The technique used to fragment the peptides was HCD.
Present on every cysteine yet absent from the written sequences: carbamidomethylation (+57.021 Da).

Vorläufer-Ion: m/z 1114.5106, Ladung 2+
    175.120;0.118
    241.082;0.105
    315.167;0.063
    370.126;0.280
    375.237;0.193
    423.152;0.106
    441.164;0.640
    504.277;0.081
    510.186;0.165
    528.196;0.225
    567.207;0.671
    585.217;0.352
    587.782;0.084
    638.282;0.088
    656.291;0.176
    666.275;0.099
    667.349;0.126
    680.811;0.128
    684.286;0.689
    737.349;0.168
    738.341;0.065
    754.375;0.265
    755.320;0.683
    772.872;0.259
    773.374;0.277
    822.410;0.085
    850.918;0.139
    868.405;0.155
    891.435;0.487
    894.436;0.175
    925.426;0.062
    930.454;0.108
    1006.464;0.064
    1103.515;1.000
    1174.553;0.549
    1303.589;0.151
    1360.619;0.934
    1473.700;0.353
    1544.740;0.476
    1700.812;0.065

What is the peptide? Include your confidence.
[Gln->pyro-Glu]-QEEASGVALGEAPDHSYESLR - very strong, 99%

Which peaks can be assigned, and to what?
- 175.12: y1
- 241.08: b2
- 315.17: internal ASGV
- 370.13: b3
- 375.24: y3
- 423.15: b4-18
- 441.16: b4
- 504.28: y4
- 510.19: b5-18
- 528.20: b5
- 567.21: b6-18
- 585.22: b6
- 587.78: y10^2
- 656.29: a7
- 666.28: b7-18
- 667.35: y5
- 680.81: y12^2
- 684.29: b7
- 737.35: y13^2
- 754.38: y6
- 755.32: b8
- 772.87: y14^2
- 773.37: y14^2 isotope
- 822.41: y15^2
- 850.92: y16^2
- 868.41: b9
- 891.44: y7
- 894.44: y17^2
- 925.43: b10
- 1006.46: y8
- 1103.52: y9
- 1174.55: y10
- 1303.59: y11
- 1360.62: y12
- 1473.70: y13
- 1544.74: y14